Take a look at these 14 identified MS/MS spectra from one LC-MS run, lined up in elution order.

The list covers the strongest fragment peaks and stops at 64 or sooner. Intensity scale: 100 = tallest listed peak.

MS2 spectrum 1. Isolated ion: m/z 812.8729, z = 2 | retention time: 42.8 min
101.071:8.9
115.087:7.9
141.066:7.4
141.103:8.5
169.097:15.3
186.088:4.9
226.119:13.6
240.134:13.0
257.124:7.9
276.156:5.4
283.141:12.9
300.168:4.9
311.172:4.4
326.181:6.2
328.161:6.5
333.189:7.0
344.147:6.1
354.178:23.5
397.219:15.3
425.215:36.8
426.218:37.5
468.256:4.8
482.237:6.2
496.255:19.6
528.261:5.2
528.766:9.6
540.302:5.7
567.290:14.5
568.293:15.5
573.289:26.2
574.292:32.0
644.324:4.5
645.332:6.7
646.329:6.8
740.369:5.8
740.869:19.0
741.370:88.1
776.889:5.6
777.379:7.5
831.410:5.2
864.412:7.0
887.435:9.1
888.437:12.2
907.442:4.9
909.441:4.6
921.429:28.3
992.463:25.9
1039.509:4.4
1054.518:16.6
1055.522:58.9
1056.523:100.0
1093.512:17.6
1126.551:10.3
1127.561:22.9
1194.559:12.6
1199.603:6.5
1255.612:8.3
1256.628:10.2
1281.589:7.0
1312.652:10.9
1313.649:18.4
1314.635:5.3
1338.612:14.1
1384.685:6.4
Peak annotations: {"921.429": "y9", "992.463": "y10", "1093.512": "y11", "1338.612": "y14", "1194.559": "y12", "101.071": "immonium Q", "777.379": "y7", "141.066": "b2-18", "333.189": "y3", "1281.589": "y13", "864.412": "y8"}
Potential peptides:
- GTQGSTTAGSSELDASR: 0.90
Formula: C62H105N21O30
Error: -1.5 ppm
Precursor neutral mass: 1623.731 Da

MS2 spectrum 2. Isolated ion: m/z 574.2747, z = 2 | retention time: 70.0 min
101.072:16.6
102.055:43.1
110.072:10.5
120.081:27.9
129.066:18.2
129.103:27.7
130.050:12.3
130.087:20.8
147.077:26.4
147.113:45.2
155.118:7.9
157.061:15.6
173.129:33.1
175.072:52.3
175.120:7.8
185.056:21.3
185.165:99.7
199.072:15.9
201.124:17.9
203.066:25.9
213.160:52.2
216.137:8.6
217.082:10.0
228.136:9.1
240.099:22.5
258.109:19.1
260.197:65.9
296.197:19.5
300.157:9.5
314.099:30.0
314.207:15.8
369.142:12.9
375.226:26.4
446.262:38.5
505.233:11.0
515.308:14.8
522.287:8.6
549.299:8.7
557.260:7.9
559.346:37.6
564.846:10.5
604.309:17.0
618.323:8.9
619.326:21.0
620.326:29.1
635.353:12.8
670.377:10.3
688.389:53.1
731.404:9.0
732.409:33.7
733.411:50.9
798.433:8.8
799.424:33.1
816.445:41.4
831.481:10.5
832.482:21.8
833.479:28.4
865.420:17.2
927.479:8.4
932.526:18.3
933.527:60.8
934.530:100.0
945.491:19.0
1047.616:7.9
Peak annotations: {"260.197": "y2", "688.389": "y6", "175.072": "a2", "147.113": "y1", "102.055": "immonium E", "816.445": "y7", "446.262": "y4", "559.346": "y5", "799.424": "y7-17", "314.099": "b3-18", "129.103": "y1-18", "375.226": "y3", "203.066": "b2", "185.056": "b2-18", "130.087": "y1-17", "945.491": "y8", "101.072": "immonium Q", "670.377": "y6-18", "300.157": "internal LAD", "798.433": "y7-18", "927.479": "y8-18"}
Potential peptides:
- DSEQELADIK: 0.99
Formula: C47H78N12O21
Error: -4.9 ppm
Species: Gallus gallus
Precursor neutral mass: 1146.535 Da

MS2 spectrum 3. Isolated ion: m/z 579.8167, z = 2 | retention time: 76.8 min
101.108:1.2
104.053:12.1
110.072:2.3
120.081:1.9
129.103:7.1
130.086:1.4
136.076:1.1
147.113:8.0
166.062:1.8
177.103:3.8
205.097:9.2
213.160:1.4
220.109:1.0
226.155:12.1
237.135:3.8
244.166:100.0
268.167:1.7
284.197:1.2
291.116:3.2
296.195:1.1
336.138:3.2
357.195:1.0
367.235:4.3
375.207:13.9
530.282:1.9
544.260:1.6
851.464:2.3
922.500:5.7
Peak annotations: {"922.500": "y8", "237.135": "b2", "851.464": "y7", "110.072": "immonium H", "530.282": "y9(2+)", "136.076": "immonium Y"}
Potential peptides:
- VHATLLEYGR: 0.90
Formula: C52H83N15O15
Error: -0.4 ppm
Precursor neutral mass: 1157.619 Da

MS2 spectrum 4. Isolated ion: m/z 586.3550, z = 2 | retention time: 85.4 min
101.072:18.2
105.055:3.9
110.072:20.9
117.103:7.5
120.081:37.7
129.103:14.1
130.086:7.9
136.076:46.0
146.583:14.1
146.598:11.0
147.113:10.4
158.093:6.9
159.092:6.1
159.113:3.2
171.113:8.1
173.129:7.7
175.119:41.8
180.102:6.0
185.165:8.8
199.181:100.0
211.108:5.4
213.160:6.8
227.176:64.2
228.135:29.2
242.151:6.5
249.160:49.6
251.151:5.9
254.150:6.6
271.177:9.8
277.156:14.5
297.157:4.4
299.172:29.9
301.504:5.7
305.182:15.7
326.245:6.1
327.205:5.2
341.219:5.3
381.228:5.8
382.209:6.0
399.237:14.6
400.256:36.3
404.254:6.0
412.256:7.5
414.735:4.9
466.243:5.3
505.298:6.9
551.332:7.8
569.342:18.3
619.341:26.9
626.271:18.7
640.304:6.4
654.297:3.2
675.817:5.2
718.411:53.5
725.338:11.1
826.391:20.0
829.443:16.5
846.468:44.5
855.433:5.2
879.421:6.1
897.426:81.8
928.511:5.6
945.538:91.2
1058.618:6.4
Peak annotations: {"199.181": "a2", "945.538": "y9", "227.176": "b2", "718.411": "y7", "846.468": "y8", "619.341": "y6", "101.072": "immonium Q", "829.443": "y8-17", "305.182": "y3", "129.103": "y1-18", "147.113": "y1", "130.086": "y1-17", "505.298": "y5", "1058.618": "y10", "326.245": "b3", "404.254": "y4", "928.511": "y9-17", "341.219": "internal IVQ", "327.205": "internal VQV", "414.735": "y8-18(2+)"}
Potential peptides:
- IIVQVNTVSAK: 0.99
Formula: C52H94N14O16
Error: -1.5 ppm
Species: Gallus gallus
Precursor neutral mass: 1170.695 Da

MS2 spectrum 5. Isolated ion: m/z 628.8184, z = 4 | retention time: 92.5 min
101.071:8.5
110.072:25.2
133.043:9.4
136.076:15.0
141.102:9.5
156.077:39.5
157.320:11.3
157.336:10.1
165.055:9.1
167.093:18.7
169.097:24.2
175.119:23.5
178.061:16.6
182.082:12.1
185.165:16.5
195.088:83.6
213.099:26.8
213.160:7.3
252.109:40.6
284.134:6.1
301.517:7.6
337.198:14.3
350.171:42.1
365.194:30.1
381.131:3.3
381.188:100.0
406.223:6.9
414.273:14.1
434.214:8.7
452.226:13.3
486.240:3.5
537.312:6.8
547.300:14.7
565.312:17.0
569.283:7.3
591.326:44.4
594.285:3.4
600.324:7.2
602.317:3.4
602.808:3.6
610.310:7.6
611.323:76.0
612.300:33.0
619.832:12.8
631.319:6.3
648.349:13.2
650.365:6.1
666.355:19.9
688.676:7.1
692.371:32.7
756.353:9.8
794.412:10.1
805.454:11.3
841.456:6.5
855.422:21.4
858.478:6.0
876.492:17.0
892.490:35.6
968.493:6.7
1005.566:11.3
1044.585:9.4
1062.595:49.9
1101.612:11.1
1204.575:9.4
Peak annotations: {"350.171": "y3", "110.072": "immonium H", "185.165": "a2", "136.076": "immonium Y", "182.082": "y1", "794.412": "b8", "1204.575": "y10", "133.043": "immonium C(cam)", "101.071": "immonium Q", "213.160": "b2", "688.676": "b18(3+)", "968.493": "b17(2+)", "650.365": "b6", "602.808": "y10(2+)", "594.285": "y10-17(2+)"}
Potential peptides:
- VLSHVNSGC(+57.02)QLLPQHQHQVPAY: 0.90
Formula: C110H170N34O32S
Error: +0.2 ppm
Species: Gallus gallus
Precursor neutral mass: 2511.244 Da

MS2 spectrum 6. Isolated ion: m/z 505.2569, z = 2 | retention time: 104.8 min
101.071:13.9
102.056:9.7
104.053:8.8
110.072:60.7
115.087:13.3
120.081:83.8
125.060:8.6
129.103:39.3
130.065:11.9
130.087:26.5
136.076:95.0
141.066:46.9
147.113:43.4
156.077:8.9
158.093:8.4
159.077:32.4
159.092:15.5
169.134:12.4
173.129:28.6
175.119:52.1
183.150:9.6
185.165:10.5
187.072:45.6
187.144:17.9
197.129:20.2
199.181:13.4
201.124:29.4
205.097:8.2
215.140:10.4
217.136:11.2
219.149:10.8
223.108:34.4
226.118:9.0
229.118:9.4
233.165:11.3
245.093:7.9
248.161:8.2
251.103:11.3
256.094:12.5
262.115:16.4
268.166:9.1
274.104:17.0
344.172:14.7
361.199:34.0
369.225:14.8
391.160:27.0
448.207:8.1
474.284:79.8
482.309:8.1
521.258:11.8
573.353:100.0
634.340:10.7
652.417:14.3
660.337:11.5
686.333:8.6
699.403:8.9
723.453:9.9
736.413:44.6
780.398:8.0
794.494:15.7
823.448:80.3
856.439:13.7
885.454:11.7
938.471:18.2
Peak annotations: {"573.353": "y4", "136.076": "immonium Y", "823.448": "y6", "474.284": "y3", "175.119": "y1", "187.072": "b2", "736.413": "y5", "223.108": "internal SY-28", "361.199": "y2", "159.077": "a2", "938.471": "y7", "274.104": "b3", "159.092": "immonium W", "344.172": "y2-17", "256.094": "b3-18", "251.103": "internal SY", "158.093": "y1-17"}
Potential peptides:
- ADSYVLWR: 0.99
Formula: C47H68N12O13
Error: -3.6 ppm
Precursor neutral mass: 1008.499 Da

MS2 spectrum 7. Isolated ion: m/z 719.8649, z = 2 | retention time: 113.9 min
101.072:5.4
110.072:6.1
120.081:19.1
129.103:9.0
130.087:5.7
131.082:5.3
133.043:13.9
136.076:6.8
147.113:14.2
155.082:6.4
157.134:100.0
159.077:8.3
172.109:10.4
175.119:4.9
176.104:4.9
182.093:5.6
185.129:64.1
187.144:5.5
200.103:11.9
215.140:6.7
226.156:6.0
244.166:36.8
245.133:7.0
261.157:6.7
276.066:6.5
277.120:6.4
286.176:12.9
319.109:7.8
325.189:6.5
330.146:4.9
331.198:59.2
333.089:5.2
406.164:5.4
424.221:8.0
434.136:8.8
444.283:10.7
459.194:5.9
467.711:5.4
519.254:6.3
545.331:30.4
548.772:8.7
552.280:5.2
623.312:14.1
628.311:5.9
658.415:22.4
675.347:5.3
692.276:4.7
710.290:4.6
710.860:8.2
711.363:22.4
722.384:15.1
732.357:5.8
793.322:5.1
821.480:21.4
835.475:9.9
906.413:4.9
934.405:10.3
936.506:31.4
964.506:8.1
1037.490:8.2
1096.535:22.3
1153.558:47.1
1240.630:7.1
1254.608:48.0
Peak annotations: {"157.134": "a2", "185.129": "b2", "331.198": "y3", "1254.608": "y11", "1153.558": "y10", "244.166": "y2", "936.506": "y8", "545.331": "y5", "658.415": "y6", "1096.535": "y9", "821.480": "y7", "147.113": "y1", "133.043": "immonium C(cam)", "286.176": "b3", "444.283": "y4", "129.103": "y1-18", "434.136": "internal TGC(+57.02)D", "548.772": "y9(2+)", "159.077": "internal TG", "710.860": "parent-18(2+)", "319.109": "internal TGC(+57.02)", "136.076": "immonium Y", "215.140": "internal LT", "276.066": "internal C(+57.02)D", "325.189": "b4-18", "226.156": "y2-18", "130.087": "y1-17", "187.144": "internal LT-28", "131.082": "internal TG-28", "675.347": "y12-18(2+)", "333.089": "internal GC(+57.02)D"}
Potential peptides:
- ALTGC(+57.02)DYLTISPK: 0.99
Formula: C63H103N15O21S
Error: -1.5 ppm
Precursor neutral mass: 1437.715 Da

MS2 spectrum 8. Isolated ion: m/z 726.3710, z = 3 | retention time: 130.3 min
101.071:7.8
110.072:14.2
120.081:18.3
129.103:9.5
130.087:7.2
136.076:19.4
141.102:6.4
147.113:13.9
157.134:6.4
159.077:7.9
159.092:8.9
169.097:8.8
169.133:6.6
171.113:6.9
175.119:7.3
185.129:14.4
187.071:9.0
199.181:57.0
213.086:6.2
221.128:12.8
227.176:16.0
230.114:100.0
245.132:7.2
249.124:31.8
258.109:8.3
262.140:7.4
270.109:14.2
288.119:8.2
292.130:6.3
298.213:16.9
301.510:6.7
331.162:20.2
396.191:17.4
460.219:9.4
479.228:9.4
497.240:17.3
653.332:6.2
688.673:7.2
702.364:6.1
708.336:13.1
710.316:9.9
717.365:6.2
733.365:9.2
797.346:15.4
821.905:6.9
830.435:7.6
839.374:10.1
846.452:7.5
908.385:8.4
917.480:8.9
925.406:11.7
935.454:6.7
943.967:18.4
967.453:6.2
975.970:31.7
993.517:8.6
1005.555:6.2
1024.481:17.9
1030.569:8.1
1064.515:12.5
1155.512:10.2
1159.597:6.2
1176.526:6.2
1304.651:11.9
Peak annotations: {"199.181": "a2", "975.970": "y17(2+)", "943.967": "y17-64(2+)", "120.081": "immonium F", "227.176": "b2", "110.072": "immonium H", "147.113": "y1", "1304.651": "y11", "129.103": "y1-18", "733.365": "y6", "993.517": "y8", "101.071": "immonium Q", "846.452": "y7", "262.140": "y2", "130.087": "y1-17", "688.673": "y18(3+)", "821.905": "y14-17(2+)", "967.453": "y17-17(2+)", "702.364": "y12(2+)"}
Potential peptides:
- LLGSM(+15.99)QQVSSHFLEQTLDK: 0.99
Formula: C94H153N25O32S
Error: +3.6 ppm
Species: Gallus gallus
Precursor neutral mass: 2176.091 Da

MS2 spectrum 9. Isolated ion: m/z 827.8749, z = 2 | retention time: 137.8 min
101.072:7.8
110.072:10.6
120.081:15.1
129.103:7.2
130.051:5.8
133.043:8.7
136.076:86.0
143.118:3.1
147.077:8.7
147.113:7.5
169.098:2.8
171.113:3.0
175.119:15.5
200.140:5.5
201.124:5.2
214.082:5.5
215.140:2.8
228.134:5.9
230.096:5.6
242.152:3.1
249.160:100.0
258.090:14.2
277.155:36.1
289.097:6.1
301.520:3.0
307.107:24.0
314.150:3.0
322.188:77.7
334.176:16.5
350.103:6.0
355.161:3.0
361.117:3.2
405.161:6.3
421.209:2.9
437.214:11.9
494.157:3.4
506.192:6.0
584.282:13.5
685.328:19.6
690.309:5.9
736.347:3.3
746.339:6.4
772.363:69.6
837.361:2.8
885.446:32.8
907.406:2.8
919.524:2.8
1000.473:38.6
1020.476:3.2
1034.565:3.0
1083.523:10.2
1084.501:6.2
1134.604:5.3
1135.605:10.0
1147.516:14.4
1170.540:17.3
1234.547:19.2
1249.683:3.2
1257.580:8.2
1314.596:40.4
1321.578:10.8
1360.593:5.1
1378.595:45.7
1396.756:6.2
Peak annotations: {"249.160": "a2", "136.076": "immonium Y", "322.188": "y2", "772.363": "y6", "1378.595": "y12", "1314.596": "y12-64", "1000.473": "y8", "277.155": "b2", "885.446": "y7", "685.328": "y5", "1234.547": "y10", "1170.540": "y10-64", "334.176": "b3", "175.119": "y1", "120.081": "immonium F", "1147.516": "y9", "584.282": "y4", "437.214": "y3", "1321.578": "y11", "1257.580": "y11-64", "746.339": "y13(2+)", "350.103": "internal SM(+15.99)D", "201.124": "internal LS", "1360.593": "y12-18", "143.118": "internal LG-28", "171.113": "internal LG", "421.209": "b4"}
Potential peptides:
- YLGSSM(+15.99)DLSTFDFR: 0.99
Formula: C73H107N17O25S
Error: +0.5 ppm
Species: Gallus gallus
Precursor neutral mass: 1653.735 Da

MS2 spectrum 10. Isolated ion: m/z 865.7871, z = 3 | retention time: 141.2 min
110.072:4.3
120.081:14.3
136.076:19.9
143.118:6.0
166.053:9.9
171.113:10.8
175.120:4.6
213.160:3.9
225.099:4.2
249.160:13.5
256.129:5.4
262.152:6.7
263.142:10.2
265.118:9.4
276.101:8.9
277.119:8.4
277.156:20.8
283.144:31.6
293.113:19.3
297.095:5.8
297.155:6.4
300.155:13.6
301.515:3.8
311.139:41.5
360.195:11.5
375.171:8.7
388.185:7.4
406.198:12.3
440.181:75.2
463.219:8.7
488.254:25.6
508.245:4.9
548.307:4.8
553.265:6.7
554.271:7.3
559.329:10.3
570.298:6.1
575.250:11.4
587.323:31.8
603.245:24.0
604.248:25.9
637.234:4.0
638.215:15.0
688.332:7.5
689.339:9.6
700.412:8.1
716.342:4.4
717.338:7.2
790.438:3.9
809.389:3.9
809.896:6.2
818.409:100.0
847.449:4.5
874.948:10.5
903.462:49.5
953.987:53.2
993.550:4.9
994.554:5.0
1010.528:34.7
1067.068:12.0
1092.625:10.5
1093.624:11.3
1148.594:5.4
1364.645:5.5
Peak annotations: {"818.409": "y15(2+)", "953.987": "y18(2+)", "903.462": "y17(2+)", "1010.528": "y19(2+)", "136.076": "immonium Y", "300.155": "b3", "406.198": "internal EYL", "1067.068": "y20(2+)", "171.113": "b2", "874.948": "y16(2+)", "689.339": "y12-17(2+)", "463.219": "b4", "388.185": "internal EYL-18", "262.152": "y2", "809.896": "y15-17(2+)", "143.118": "a2", "1148.594": "y21(2+)", "175.120": "y1", "790.438": "b7"}
Potential peptides:
- AVEYLLTGIPGSPEAERPPVQESR: 0.90
Formula: C114H183N31O38
Error: +2.1 ppm
Species: Gallus gallus
Precursor neutral mass: 2594.339 Da

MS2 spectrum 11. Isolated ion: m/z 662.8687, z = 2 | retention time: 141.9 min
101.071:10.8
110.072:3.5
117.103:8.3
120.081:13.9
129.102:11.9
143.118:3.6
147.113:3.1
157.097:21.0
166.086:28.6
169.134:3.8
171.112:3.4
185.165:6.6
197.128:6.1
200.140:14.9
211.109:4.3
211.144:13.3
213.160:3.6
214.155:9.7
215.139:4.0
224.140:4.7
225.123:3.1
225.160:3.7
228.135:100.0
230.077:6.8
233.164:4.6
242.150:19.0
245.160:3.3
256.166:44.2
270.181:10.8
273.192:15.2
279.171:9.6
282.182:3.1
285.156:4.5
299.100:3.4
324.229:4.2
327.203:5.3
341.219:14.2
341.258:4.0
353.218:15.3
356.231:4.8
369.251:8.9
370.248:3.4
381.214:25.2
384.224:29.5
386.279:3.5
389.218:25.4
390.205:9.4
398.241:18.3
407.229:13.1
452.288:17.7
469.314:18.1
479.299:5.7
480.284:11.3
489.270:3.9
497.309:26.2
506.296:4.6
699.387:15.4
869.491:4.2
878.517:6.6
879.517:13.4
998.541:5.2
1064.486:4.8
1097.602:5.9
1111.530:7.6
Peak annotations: {"228.135": "b2", "699.387": "y7", "200.140": "a2", "129.102": "y1-18", "1097.602": "y11", "327.203": "b3", "998.541": "y10", "211.109": "b2-17", "869.491": "y9", "147.113": "y1"}
Potential peptides:
- NIVEGLPPLGGMK: 0.90
Formula: C59H101N15O17S
Error: +0.6 ppm
Precursor neutral mass: 1323.723 Da

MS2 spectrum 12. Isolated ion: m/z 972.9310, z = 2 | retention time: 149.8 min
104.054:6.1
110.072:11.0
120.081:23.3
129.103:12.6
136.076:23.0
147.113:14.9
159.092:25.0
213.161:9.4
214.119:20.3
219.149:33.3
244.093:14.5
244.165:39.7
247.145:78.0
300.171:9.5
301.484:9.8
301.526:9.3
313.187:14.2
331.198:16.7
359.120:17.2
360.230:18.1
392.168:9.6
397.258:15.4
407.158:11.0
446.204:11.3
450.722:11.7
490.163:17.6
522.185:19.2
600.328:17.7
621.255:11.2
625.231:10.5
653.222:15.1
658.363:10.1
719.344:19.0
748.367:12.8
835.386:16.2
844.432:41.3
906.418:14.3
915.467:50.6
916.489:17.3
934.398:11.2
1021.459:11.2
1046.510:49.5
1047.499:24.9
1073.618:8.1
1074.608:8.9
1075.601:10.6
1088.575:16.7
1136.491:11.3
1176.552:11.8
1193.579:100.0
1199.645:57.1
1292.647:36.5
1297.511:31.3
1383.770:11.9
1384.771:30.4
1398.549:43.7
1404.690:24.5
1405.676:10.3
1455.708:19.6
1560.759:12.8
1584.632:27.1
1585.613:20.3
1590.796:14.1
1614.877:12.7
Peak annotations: {"1193.579": "y10", "915.467": "y8", "1046.510": "y9", "844.432": "y7", "1292.647": "y11", "120.081": "immonium F", "136.076": "immonium Y", "1455.708": "y12", "490.163": "b5", "359.120": "internal DGGE", "397.258": "y3", "653.222": "b6", "147.113": "y1", "244.093": "internal GGE", "129.103": "y1-18", "1176.552": "y10-17", "110.072": "immonium H", "407.158": "internal GGEY", "625.231": "a6", "658.363": "y5", "104.054": "immonium M"}
Potential peptides:
- MDGGEYVFMAGEFNHLK: 0.99
Formula: C87H125N21O26S2
Error: -3.7 ppm
Species: Gallus gallus
Precursor neutral mass: 1943.847 Da

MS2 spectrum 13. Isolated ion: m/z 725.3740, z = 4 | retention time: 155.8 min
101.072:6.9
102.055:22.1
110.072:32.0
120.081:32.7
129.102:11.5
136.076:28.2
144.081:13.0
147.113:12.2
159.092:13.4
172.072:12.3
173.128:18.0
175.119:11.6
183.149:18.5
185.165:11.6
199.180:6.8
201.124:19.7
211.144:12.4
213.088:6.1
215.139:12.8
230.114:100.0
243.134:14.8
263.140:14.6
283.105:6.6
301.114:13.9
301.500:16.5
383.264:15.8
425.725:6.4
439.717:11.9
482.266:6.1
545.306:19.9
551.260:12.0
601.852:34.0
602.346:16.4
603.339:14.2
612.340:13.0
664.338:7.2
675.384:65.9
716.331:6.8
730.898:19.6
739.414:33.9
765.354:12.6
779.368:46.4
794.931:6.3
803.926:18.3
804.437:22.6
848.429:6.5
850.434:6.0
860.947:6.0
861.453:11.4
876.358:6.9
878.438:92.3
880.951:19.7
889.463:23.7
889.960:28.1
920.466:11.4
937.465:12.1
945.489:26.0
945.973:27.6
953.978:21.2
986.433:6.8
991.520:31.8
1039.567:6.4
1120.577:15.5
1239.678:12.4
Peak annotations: {"878.438": "y7", "779.368": "y6", "120.081": "immonium F", "991.520": "y8", "136.076": "immonium Y", "889.960": "y15(2+)", "880.951": "y15-18(2+)", "1120.577": "b10", "439.717": "y7(2+)", "175.119": "y1", "664.338": "y5", "101.072": "immonium Q"}
Potential peptides:
- TYPLLSNPSFSSVIC(+57.02)QLIVDNIFDR: 0.90
Formula: C131H204N32O40S
Error: +1.2 ppm
Species: Caenorhabditis elegans
Precursor neutral mass: 2897.467 Da

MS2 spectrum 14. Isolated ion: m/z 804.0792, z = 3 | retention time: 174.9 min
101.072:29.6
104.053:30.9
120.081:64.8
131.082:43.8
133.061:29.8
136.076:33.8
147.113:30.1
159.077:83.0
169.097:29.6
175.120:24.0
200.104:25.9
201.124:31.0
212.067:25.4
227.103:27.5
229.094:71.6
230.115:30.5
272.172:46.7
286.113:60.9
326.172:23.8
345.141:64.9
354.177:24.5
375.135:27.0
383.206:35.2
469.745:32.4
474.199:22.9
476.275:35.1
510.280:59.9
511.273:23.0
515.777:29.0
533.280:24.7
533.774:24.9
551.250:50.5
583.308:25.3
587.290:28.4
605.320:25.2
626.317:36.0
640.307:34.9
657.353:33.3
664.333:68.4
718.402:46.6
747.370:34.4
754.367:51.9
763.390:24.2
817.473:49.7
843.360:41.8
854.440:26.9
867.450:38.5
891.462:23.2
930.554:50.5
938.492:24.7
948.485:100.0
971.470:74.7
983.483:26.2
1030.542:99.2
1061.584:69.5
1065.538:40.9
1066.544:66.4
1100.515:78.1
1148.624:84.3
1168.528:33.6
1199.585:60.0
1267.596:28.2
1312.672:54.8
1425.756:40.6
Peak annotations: {"1100.515": "y9", "971.470": "y8", "229.094": "b2", "120.081": "immonium F", "286.113": "b3", "1199.585": "y10", "510.280": "y4", "1312.672": "y11", "1425.756": "y12", "657.353": "y5", "101.072": "immonium Q", "375.135": "internal C(+57.02)DV", "212.067": "b2-17", "175.120": "y1"}
Potential peptides:
- NNGLLC(+57.02)DVVILVEGQEFPTHR: 0.99
Formula: C105H168N30O33S
Error: +1.9 ppm
Species: Gallus gallus
Precursor neutral mass: 2409.216 Da

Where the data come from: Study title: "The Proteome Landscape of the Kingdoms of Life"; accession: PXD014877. Experimental condition: organism: Gallus gallus; fraction: high-pH fraction 7. The sample was digested using trypsin. The peptide ions were fragmented by HCD; the mass spectrometer was Q Exactive.